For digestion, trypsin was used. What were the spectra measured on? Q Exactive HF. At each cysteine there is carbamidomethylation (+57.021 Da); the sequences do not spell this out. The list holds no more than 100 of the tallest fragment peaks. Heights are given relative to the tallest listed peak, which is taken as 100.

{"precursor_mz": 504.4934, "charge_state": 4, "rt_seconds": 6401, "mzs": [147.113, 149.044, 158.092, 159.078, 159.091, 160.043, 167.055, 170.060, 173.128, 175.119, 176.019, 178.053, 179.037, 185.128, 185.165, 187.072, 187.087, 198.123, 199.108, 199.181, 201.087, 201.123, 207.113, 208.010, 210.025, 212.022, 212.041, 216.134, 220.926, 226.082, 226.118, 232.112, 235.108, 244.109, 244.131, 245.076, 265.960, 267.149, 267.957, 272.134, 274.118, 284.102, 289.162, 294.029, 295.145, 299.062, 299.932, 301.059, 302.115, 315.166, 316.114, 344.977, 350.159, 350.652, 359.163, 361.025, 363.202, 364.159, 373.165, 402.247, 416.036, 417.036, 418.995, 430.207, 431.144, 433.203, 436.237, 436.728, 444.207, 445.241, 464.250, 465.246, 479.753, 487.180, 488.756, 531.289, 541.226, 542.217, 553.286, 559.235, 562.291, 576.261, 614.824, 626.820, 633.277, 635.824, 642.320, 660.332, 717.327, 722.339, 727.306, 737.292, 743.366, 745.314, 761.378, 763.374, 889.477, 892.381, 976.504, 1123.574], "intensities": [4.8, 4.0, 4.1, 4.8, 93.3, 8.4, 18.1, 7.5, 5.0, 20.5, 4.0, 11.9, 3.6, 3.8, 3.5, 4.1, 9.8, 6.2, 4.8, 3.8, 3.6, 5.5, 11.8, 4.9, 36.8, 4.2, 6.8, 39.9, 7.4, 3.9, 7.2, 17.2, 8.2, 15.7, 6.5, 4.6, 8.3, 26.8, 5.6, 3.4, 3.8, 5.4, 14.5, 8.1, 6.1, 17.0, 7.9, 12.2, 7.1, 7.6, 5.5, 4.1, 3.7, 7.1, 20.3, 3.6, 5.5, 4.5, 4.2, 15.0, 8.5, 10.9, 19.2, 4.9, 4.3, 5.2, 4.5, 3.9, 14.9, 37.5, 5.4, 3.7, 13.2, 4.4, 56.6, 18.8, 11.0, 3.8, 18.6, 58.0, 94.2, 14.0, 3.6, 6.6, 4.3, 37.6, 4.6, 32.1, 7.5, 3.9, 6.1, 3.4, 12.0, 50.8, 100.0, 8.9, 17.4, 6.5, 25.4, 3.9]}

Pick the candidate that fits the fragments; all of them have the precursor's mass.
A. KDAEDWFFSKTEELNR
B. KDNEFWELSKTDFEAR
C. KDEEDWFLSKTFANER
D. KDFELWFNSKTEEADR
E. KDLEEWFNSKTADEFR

Which one? A, KDAEDWFFSKTEELNR. Matched b and y fragment ions: 20 for A, 3 for B, 4 for C, 3 for D and 3 for E.

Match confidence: firm
Peak labels:
y1-17 158.09
int. DA-28 159.08
immonium W 159.09
y1 175.12
int. DA 187.07
int. AE 201.09
int. FS-28 207.11
a2 216.13
b2-18 226.12
int. FS 235.11
b2 244.13
int. ED 245.08
int. FF-28 267.15
y2-17 272.13
int. DW-28 274.12
y2 289.16
int. FF 295.15
int. DW 302.12
b3 315.17
int. DAE 316.11
int. FSK 363.20
b6-18(2+) 364.16
b6(2+) 373.17
y3 402.25
int. DAED 431.14
y7-18(2+) 436.24
y7-17(2+) 436.73
b4 444.21
y7(2+) 445.24
int. FSKT 464.25
y8-18(2+) 479.75
y8(2+) 488.76
y4 531.29
b5-18 541.23
y9-18(2+) 553.29
b5 559.24
y9(2+) 562.29
y10-18(2+) 626.82
y10(2+) 635.82
y5-18 642.32
y5 660.33
b6-18 727.31
y6-18 743.37
b6 745.31
y6 761.38
y7 889.48
b7 892.38
y8 976.50
y9 1123.57